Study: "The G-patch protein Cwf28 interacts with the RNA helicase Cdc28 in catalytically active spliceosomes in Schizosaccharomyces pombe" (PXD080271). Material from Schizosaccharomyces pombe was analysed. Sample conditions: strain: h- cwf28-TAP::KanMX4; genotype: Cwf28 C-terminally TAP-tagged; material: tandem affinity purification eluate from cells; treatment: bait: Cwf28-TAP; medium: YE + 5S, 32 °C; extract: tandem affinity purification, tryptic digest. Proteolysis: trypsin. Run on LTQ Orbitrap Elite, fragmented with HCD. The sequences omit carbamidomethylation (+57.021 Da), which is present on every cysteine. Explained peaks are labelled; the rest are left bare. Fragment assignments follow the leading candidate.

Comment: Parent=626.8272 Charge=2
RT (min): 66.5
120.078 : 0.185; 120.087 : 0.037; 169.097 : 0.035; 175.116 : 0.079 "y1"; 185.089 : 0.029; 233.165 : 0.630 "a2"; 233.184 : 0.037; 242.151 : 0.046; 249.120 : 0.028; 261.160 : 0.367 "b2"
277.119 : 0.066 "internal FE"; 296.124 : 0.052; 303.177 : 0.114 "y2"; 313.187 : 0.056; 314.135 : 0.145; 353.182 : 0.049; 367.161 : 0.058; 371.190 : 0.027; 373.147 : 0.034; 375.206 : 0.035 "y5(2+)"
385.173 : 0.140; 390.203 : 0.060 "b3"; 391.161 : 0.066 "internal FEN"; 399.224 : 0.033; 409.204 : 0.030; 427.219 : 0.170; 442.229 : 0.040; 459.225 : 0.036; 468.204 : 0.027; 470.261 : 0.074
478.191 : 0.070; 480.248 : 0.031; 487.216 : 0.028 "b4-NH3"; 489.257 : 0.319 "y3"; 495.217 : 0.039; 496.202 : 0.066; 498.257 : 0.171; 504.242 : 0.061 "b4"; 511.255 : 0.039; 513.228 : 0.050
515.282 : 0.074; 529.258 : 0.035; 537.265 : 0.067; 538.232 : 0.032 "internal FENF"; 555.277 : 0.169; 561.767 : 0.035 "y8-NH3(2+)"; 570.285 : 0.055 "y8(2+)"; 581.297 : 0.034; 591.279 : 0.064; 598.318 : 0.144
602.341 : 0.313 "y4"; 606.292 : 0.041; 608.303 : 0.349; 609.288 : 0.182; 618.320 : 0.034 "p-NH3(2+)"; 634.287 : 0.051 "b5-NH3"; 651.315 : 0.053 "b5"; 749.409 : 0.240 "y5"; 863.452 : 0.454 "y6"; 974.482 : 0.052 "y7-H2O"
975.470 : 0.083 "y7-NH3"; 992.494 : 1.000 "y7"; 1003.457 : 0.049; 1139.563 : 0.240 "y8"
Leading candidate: LFENFLWQR
Confidence in the match: secure, 99%
Calculated monoisotopic mass: 1251.6400 Da
Intensity explained: 59%
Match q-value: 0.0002
Measured neutral mass: 1251.640 Da